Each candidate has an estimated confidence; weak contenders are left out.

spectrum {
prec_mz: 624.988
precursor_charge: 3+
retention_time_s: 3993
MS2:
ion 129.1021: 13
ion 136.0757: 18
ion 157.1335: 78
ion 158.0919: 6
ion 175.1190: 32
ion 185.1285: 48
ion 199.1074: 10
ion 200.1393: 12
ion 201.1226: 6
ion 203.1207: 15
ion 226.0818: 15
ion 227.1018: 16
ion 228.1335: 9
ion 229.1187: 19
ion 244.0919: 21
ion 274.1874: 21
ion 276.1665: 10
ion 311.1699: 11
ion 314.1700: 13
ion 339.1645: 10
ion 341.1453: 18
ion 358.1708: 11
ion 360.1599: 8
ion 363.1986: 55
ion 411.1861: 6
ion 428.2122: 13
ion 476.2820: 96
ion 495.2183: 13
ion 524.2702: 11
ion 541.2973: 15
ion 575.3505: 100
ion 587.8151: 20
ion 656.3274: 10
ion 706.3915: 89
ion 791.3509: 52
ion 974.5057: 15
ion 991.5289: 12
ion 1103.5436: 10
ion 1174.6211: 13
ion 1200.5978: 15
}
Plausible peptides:
#1 ALENIDPENK(+43.01)MVLSTR, 0.90
Modifications: carbamylation on K10 | Monoisotopic mass: 1871.9411 Da | Intensity explained: 79% | Backbone bonds with an ion: 12 of 15 | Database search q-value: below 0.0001 | Protein match: Arginine kinase (DPMN_045310, A0A9D4I1A3) | Species: Dreissena polymorpha
Peak identities: 175.1190 y_1, 276.1665 y_2, 363.1986 y_3, 476.2820 y_4, 575.3505 y_5, 706.3915 y_6, 991.5289 y_8, 185.1285 b_2, 314.1700 b_3, 428.2122 b_4, 541.2973 b_5, 656.3274 b_6, 158.0919 y_1-NH3, 974.5057 y_8-NH3, 1103.5436 y_9-NH3, 1200.5978 y_10-NH3, 411.1861 b_4-NH3, 524.2702 b_5-NH3, 157.1335 a_2, 199.1074 internal PE-CO, 200.1393 internal NI-CO, 201.1226 internal LS, 226.0818 internal EN-H2O, 227.1018 internal PE, 228.1335 internal NI, 229.1187 internal ID, 244.0919 internal EN, 341.1453 internal PEN

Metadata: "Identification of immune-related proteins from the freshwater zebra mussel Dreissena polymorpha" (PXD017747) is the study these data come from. In terms of species, the sample is from Dreissena polymorpha. Proteins were digested with trypsin. Instrument of acquisition: Q Exactive HF.